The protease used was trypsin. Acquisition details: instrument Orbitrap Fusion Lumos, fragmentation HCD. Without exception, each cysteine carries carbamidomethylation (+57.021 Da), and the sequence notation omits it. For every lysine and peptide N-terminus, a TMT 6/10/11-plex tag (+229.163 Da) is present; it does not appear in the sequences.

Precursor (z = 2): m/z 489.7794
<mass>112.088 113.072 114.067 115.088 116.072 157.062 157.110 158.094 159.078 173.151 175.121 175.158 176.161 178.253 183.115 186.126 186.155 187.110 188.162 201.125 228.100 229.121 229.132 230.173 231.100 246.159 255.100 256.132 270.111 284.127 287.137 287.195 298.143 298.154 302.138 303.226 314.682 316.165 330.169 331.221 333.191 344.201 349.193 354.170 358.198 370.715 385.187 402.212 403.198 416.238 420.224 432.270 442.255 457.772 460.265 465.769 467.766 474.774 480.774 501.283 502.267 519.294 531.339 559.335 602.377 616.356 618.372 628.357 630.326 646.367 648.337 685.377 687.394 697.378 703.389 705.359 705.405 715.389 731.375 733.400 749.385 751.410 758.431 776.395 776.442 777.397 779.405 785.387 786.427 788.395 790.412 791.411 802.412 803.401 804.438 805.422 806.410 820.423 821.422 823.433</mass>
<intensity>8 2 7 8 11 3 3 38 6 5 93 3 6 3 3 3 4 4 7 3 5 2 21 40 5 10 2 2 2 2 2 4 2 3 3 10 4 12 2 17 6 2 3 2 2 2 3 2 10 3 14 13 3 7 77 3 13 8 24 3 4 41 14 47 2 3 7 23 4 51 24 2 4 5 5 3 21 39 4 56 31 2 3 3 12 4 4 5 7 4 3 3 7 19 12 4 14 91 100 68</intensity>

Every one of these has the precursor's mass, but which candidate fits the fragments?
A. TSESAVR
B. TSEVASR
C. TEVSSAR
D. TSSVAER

Answer: C

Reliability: 99%
Peaks accounted for:
R-NH3 immonium	112.088
y1-H2O	157.110
y1-NH3	158.094
SA internal	159.078
y1	175.121
VS internal	187.110
EV-CO internal	201.125
EV internal	229.121
y2-NH3	229.132
cleaved tag	230.173
y2	246.159
a1	303.226
y3-NH3	316.165
b1	331.221
y3	333.191
y4-H2O	402.212
y4-NH3	403.198
y4	420.224
a2	432.270
b2-H2O	442.255
b2	460.265
prec-H2O++	480.774
y5-H2O	501.283
y5-NH3	502.267
y5	519.294
a3	531.339
b3	559.335
a4	618.372
b4-H2O	628.357
y6-H2O	630.326
b4	646.367
y6	648.337
a5	705.405
b5-H2O	715.389
b5	733.400
a6	776.442
b6-H2O	786.427
b6	804.438